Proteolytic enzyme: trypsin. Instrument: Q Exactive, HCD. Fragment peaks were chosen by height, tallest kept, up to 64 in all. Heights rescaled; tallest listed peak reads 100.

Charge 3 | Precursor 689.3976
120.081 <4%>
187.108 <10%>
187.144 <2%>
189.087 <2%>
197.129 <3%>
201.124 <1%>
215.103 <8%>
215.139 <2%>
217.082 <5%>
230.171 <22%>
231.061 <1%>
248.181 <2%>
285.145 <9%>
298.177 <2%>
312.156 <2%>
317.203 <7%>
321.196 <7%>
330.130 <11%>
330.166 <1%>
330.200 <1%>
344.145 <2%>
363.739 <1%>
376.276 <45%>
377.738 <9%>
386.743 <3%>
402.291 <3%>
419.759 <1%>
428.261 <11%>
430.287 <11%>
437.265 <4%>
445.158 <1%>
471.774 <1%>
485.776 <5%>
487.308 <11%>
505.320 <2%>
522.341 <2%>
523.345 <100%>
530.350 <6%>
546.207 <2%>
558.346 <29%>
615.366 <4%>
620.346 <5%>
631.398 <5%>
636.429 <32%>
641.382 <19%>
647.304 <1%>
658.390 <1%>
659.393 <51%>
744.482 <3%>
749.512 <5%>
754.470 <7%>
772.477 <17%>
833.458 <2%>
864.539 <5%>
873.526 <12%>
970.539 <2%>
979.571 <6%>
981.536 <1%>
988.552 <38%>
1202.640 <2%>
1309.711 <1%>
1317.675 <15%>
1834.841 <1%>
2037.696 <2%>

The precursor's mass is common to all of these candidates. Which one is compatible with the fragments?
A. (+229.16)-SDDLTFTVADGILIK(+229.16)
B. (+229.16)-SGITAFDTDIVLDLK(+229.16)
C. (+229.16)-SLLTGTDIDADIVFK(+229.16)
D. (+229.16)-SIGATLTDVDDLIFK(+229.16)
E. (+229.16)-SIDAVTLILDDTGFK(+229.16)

D = (+229.16)-SIGATLTDVDDLIFK(+229.16).

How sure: 0.99
Matched peaks:
imm(F) 120.081
int. DV-CO 187.108
int. TL-CO 187.144
int. TD-CO 189.087
int. TL-H2O 197.129
int. DV 215.103
int. TL 215.139
int. TD 217.082
tag ion 230.171
int. DD 231.061
int. LTD-H2O 312.156
b1 317.203
int. DVD 330.130
int. LTD 330.166
int. DDL 344.145
y1 376.276
a2 402.291
b2 430.287
int. DVDD 445.158
b3 487.308
y2 523.345
a4 530.350
b4 558.346
a5 631.398
y3 636.429
b5-H2O 641.382
b5 659.393
a6 744.482
y4 749.512
b6-H2O 754.470
b6 772.477
y5 864.539
b7 873.526
b8-H2O 970.539
y6 979.571
b8 988.552
b10 1202.640
b11 1317.675